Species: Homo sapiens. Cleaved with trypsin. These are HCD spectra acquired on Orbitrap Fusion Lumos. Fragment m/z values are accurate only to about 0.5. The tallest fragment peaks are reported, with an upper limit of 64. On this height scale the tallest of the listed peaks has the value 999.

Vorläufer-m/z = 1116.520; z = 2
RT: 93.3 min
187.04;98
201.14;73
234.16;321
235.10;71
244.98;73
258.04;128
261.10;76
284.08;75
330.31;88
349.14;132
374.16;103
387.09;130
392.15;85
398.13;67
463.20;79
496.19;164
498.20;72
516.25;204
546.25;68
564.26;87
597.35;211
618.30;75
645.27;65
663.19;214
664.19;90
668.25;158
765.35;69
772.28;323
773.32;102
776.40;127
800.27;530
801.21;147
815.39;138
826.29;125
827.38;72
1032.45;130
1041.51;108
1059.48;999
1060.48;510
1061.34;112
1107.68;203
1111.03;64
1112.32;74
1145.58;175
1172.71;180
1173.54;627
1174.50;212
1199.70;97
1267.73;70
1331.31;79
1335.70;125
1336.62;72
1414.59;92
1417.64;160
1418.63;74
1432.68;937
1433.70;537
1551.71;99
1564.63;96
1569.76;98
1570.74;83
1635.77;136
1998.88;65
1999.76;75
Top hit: DAAEEFHPYIPFFATFDSK (0.99)
Modifications: none
Formula: C107H142N22O31
Monoisotopic mass: 2231.0211 Da
Backbone bonds with an ion: 15 of 18
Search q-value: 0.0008
Protein's organism: Homo sapiens
Precursor neutral mass: 2231.025 Da
Termini: one end was not made by the enzyme
Assigned peaks:
  187.04 b2
  234.16 y2
  258.04 b3
  349.14 y3
  387.09 b4
  496.19 y4
  498.20 b5-H2O
  516.25 b5
  597.35 y5
  645.27 b6-H2O
  663.19 b6
  664.19 b6 isotope
  668.25 y6
  772.28 a7
  776.40 y13-H2O^2
  800.27 b7
  801.21 b7 isotope
  815.39 y7
  1032.45 a9
  1041.51 y9-H2O
  1059.48 y9
  1107.68 precursor-H2O^2
  1172.71 y10
  1173.54 b10
  1174.50 b10 isotope
  1335.70 y11
  1336.62 y11 isotope
  1414.59 y12-H2O
  1417.64 b12
  1418.63 b12 isotope
  1432.68 y12
  1433.70 y12 isotope
  1551.71 y13-H2O
  1564.63 b13
  1569.76 y13
  1570.74 y13 isotope
  1635.77 b14
  1998.88 b17
  1999.76 b17 isotope